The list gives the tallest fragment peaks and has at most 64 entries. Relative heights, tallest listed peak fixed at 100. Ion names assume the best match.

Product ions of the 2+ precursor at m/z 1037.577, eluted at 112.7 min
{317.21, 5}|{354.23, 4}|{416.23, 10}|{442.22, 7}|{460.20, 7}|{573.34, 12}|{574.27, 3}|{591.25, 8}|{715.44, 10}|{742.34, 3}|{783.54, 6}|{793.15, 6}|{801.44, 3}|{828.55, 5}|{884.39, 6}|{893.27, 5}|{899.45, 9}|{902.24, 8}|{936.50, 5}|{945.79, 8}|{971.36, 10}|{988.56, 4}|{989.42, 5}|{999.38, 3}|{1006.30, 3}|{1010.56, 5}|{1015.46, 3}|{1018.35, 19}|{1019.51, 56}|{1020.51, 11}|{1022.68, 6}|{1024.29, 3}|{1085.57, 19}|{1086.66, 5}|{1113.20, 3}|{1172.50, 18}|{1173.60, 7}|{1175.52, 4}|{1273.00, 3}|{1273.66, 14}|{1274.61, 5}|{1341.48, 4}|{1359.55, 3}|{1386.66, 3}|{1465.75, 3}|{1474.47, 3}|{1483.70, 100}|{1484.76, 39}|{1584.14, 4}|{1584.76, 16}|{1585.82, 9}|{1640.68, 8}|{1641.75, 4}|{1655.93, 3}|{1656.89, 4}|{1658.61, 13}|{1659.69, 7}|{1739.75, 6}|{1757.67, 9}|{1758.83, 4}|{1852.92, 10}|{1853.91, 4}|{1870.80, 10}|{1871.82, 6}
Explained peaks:
m/z 317.21: y3
m/z 416.23: y4
m/z 715.44: y7
m/z 899.45: y9
m/z 1085.57: y11
m/z 1172.50: y12
m/z 1273.66: y13
m/z 1386.66: y14
m/z 1483.70: y15
m/z 742.34: y15 2+
m/z 1584.76: y16
m/z 1655.93: y17
m/z 945.79: y19 2+
m/z 591.25: b6
m/z 801.44: b8
m/z 989.42: b10
m/z 1175.52: b12
m/z 1359.55: b14
m/z 1474.47: b15
m/z 1658.61: b17
m/z 1757.67: b18
m/z 1870.80: b19
m/z 1010.56: y10-H2O
m/z 1465.75: y15-H2O
m/z 573.34: b6-H2O
m/z 884.39: b9-H2O
m/z 971.36: b10-H2O
m/z 1341.48: b14-H2O
m/z 1640.68: b17-H2O
m/z 1739.75: b18-H2O
m/z 1852.92: b19-H2O
m/z 1018.35: a11
m/z 574.27: b6-H2O isotope
m/z 1086.66: y11 isotope
m/z 1173.60: y12 isotope
m/z 1274.61: y13 isotope
m/z 1484.76: y15 isotope
m/z 1585.82: y16 isotope
m/z 1641.75: b17-H2O isotope
m/z 1656.89: y17 isotope
m/z 1659.69: b17 isotope
m/z 1758.83: b18 isotope
m/z 1853.91: b19-H2O isotope
Top candidate: AISFATPLTSGEAIDAIVIGK, near certain
Elemental formula: C94H156N22O30; Matched intensity: 74%; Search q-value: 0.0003; From protein: Enoyl reductase (ER) domain-containing protein (KIW84_010680, A0A9D5BDX4); Protein's organism: Pisum sativum; Observed mass: 2073.139 Da

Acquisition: Source species: Lathyrus oleraceus. Proteolysis: trypsin. Tandem mass spectra were obtained on LTQ Orbitrap by means of CID fragmentation. Fragment masses are of low resolution, good to about 0.5 m/z.